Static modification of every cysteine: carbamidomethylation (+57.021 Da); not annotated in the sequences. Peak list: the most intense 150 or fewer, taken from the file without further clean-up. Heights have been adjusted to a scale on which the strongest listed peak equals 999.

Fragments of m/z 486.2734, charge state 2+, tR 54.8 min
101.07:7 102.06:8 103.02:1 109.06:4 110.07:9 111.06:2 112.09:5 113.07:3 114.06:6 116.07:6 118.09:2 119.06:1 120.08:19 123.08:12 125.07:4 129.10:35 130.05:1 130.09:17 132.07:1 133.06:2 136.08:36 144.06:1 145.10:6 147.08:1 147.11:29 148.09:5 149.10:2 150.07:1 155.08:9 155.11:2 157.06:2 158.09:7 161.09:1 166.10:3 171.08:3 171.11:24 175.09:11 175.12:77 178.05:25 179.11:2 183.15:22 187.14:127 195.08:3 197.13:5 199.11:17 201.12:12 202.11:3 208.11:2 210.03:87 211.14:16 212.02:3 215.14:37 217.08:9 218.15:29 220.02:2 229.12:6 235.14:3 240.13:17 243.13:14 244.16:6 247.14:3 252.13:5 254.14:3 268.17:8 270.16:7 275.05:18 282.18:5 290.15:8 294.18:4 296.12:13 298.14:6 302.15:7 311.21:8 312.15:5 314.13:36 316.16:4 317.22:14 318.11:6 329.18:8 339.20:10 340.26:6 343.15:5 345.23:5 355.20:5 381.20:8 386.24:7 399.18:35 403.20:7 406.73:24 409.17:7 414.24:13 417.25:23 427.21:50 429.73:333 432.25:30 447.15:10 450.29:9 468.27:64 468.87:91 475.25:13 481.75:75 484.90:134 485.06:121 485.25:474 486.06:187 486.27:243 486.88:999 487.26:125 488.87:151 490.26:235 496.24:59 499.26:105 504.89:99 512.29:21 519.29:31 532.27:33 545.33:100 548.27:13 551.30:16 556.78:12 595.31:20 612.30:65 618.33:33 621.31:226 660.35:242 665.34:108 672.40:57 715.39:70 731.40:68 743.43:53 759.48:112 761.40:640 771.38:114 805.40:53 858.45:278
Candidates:
- LPTDLS[Formyl]VAK	highly likely, 90%
Formula: C43H74N10O15 | Bonds covered: 8 of 8 | Protein match: Uncharacterized protein (CHLRE_09g405500v5, A0A2K3DF70) | Species: Chlamydomonas reinhardtii | Order not shown by the fragments: none
Fragment ions: 129.10 [y1-18] | 130.09 [y1-17] | 147.11 [y1] | 183.15 [a2] | 201.12 [y2-17] | 211.14 [b2] | 218.15 [y2] | 294.18 [b3-18] | 296.12 [internal-PTD-18] | 314.13 [internal-PTD] | 317.22 [y3] | 381.20 [y7(2+)] | 414.24 [y4-18] | 427.21 [b4] | 429.73 [y8(2+)] | 432.25 [y4] | 486.27 [parent(2+)] | 545.33 [y5] | 660.35 [y6] | 761.40 [y7] | 858.45 [y8]

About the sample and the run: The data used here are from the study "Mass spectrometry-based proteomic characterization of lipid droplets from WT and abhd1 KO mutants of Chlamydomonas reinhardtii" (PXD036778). The sample comes from Chlamydomonas reinhardtii. Sample conditions: material: isolated lipid droplets; treatment: nitrogen starvation; genotype: wild type. Protease for the digest: trypsin. Recorded on Q Exactive HF.